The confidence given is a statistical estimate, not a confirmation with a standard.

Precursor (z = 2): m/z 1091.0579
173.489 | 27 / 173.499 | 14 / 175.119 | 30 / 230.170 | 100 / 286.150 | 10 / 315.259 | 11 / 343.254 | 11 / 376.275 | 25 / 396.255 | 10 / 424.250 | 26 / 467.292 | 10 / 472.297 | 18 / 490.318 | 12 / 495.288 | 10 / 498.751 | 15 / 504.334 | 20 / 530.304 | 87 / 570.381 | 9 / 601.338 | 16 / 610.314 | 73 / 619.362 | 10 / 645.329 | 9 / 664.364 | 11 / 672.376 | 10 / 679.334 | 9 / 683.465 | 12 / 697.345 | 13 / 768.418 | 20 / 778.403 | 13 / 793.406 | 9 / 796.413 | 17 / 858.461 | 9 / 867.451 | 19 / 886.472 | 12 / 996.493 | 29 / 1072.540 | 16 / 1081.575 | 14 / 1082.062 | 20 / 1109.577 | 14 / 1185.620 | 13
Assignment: (+229.16)-H(+57.02)ADSVAELGEQIDNLQR 90%
Modified residues: a TMT 6/10/11-plex tag on the N-terminus and carbamidomethylation on H1; Calculated monoisotopic mass: 2180.1025 Da; Error: -0.6 ppm; Precursor neutral mass: 2180.101 Da; Order taken from the database: G9-E10, Q11-I12, N14-Q16
Matched peaks:
y1	175.119
intact tag	230.170
y2-17	286.150
a1	396.255
b1	424.250
a2	467.292
b2	495.288
y4	530.304
b3	610.314
y5	645.329
b4-18	679.334
b4	697.345
a5	768.418
b5-18	778.403
b5	796.413
b6	867.451
y7	886.472
b7	996.493
y9	1072.540
a8	1081.575
b8	1109.577
y10	1185.620

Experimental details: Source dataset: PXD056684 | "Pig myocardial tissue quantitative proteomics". The sample originates from Sus scrofa domesticus. Experimental condition: strain: Large White; material: myocardial tissue. Digestion protease: trypsin. Mass spectrometer Orbitrap Fusion, fragmentation HCD.